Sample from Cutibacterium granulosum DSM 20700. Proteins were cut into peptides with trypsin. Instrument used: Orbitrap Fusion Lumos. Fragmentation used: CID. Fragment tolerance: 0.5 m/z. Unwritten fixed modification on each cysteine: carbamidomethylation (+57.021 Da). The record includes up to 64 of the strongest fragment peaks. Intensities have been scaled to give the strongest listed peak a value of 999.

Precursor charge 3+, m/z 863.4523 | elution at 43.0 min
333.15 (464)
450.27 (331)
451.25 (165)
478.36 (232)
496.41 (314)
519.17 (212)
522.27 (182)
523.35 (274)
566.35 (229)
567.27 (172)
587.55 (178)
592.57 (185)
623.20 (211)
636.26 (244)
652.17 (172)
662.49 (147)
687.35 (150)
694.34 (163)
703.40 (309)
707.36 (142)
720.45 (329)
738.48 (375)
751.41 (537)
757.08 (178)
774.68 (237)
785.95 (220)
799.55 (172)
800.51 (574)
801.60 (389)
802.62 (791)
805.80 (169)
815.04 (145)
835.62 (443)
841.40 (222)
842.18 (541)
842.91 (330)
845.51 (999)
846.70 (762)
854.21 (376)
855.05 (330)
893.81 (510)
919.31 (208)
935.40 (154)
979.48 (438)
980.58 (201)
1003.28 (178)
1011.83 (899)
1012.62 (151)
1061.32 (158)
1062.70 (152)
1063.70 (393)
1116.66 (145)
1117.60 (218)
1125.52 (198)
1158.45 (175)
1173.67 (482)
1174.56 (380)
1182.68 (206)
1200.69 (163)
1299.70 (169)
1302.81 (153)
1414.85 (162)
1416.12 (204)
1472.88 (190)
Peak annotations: 1011.83 (y20++); 802.62 (b8); 751.41 (y7); 893.81 (y18++); 1173.67 (y11); 979.48 (y9); 1174.56 (y11 M+1); 450.27 (b5-NH3); 703.40 (b7); 774.68 (y23+++); 566.35 (b6); 623.20 (y5); 980.58 (y9 M+1); 1125.52 (y22++); 1472.88 (b16); 522.27 (y4); 587.55 (y11++); 1158.45 (b24++); 652.17 (b14++); 805.80 (b17++ or b25+++); 694.34 (y6); 1302.81 (b14); 1116.66 (y10)
Best match: GPIAQVHVAN[+0.9840]SGAVLGHDLGATTM[+15.9949]VR [85%]
Modified residues: deamidation on N10 and oxidation on M24
Error: +6.7 ppm
Bonds covered: 14 of 25
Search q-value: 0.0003
Precursor neutral mass: 2587.335 Da